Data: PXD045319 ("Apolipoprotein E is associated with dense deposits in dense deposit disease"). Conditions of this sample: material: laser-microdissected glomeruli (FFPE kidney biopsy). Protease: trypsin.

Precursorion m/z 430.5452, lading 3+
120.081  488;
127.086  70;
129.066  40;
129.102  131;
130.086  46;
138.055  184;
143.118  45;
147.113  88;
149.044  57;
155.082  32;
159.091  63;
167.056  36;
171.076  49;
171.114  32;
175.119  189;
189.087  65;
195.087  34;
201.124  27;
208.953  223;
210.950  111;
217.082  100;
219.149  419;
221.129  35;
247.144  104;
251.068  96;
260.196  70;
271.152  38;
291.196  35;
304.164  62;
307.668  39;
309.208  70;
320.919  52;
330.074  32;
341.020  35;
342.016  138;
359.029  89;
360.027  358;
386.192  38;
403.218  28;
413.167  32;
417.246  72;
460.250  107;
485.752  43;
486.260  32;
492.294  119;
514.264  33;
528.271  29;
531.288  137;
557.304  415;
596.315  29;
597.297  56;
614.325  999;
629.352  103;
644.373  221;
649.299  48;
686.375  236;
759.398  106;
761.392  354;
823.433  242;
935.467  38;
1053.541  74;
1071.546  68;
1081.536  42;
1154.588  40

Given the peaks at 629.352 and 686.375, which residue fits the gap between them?
Measured gap 57.023 versus residue mass 57.021: a match to glycine (G).

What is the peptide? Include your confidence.
AM(+15.99)TFHGHGFLR
Probability correct: 99%

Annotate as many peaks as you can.
120.081: imm(F)
155.082: b2-CH4SO
175.119: y1
485.752: y8++
492.294: y4
629.352: y5
686.375: y6
823.433: y7
1053.541: y9-H2O
1071.546: y9
1154.588: y10-CH4SO

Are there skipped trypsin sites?
No site was missed.

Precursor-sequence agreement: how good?
From the calculated m/z, 430.5451, an error of +0.2 ppm follows.

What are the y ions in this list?
y1, y4, y5, y6, y7, y8 and y9.

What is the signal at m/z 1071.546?
What appears at m/z 1071.546 is y9, namely the last 9 residues (TFHGHGFLR), charge 1+.